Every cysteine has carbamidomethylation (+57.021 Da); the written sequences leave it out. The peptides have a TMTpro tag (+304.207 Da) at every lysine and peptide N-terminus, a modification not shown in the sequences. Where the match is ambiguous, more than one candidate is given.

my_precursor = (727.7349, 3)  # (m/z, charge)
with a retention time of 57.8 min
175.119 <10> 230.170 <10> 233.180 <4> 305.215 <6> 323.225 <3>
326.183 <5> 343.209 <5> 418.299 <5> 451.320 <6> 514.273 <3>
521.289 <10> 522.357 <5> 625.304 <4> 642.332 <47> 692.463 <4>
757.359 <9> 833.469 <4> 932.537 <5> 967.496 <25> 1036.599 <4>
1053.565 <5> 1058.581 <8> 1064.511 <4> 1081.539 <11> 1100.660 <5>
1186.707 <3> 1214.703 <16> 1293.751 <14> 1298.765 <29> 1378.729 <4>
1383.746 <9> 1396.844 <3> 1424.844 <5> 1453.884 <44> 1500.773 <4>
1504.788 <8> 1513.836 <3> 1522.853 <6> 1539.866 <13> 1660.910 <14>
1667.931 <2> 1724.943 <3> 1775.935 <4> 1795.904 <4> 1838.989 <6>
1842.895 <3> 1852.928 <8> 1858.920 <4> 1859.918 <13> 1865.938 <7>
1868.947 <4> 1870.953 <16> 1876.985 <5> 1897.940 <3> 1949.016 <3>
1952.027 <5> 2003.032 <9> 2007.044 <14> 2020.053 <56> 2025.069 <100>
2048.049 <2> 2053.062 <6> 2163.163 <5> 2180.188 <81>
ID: TDFKNPIDQGNPAR
Reliability: 99%
Monoisotopic mass: 2180.1835 Da
Precursor error: -0.3 ppm
From protein: Protein cornichon homolog 2 (Cnih2, Q5BJU5)
Protein's organism: Rattus norvegicus
Precursor neutral mass: 2180.183 Da
Identified fragments: 642.33: y6, 967.50: y9, 1214.70: b5, 1293.75: b6-H2O, 1660.91: y12, 1539.87: b8, 1081.54: y10, 521.29: b2, 175.12: y1, 757.36: y7, 305.22: tag ion, 1522.85: b8-NH3, 1838.99: b11, 326.18: y3-NH3, 343.21: y3, 1424.84: b7, 1100.66: b4, 1775.94: y13, 625.30: y6-NH3, 1064.51: y10-NH3, 514.27: y5, 1186.71: a5, 1513.84: y11, 1724.94: b10, 1396.84: a7, 1667.93: b9

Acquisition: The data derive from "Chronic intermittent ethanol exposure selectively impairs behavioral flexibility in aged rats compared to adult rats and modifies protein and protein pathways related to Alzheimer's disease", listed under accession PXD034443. The specimen is from Rattus norvegicus. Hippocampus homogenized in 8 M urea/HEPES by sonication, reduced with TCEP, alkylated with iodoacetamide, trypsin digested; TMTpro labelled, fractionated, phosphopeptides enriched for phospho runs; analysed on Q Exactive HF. Sample conditions: material: hippocampus; time: young adult (8 weeks old at start); tmt mix: ethanol gavage and water gavage rats; fraction: 5. enzyme=trypsin. Instrument for these spectra: Q Exactive HF.